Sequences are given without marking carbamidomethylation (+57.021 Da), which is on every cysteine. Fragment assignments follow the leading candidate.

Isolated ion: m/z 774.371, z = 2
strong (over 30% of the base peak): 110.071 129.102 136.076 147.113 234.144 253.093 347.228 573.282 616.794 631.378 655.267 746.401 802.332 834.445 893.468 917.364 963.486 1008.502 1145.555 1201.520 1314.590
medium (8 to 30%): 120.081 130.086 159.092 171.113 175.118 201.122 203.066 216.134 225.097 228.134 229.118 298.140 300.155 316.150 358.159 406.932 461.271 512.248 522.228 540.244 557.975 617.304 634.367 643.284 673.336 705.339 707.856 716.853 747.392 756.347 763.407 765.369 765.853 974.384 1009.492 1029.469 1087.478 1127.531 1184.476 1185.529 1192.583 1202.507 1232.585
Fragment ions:
| m/z | ion |
|---|---|
| 147.113 | y1+ +K |
| 234.144 | y2+ +S |
| 347.228 | y3+ +L |
| 461.271 | y4+ +N |
| 631.378 | y6+ +GL |
| 746.401 | y7+ +N[+0.9840] |
| 893.468 | y8+ +F |
| 1008.502 | y9+ +D |
| 1145.555 | y10+ +H |
| 573.282 | y10++ |
| 1232.585 | y11+ +S |
| 616.794 | y11++ |
| 673.336 | y12++ +L |
| 716.853 | y13++ +S |
| 203.066 | b2+ +DS |
| 316.150 | b3+ +L |
| 540.244 | b5+ +SH |
| 655.267 | b6+ +D |
| 802.332 | b7+ +F |
| 917.364 | b8+ +N[+0.9840] |
| 974.384 | b9+ +G |
| 1087.478 | b10+ +L |
| 1201.520 | b11+ +N |
| 1314.590 | b12+ +L |
| 129.102 | y1-H2O+ |
| 130.086 | y1-NH3+ |
| 216.134 | y2-H2O+ |
| 1127.531 | y10-H2O+ |
| 707.856 | y13-H2O++ |
| 298.140 | b3-H2O+ |
| 522.228 | b5-H2O+ |
| 1184.476 | b11-NH3+ |
| 512.248 | a5+ |
| 765.369 | precursor-H2O++ |
| 765.853 | precursor-NH3++ |
| 171.113 | int GL |
| 201.122 | int SL |
| 225.097 | int SH |
| 228.134 | int LN |
| 253.093 | int HD |
| 110.071 | H immonium |
| 120.081 | F immonium |
Sequence: DSLSHDFN[+0.9840]GLNLSK [99%]
Molecular formula: C66H102N18O25; Explained intensity: 76%; Observed mass: 1546.727 Da

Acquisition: Organism(s): Homo sapiens. Experimental condition: strain: K562; treatment: none (nuclear proteome); extract: nuclear extract, FASP digest; method: label-free, SAX fractionation; fraction: SAX pH 5. Digestion protease: trypsin. How were the ions fragmented? By HCD.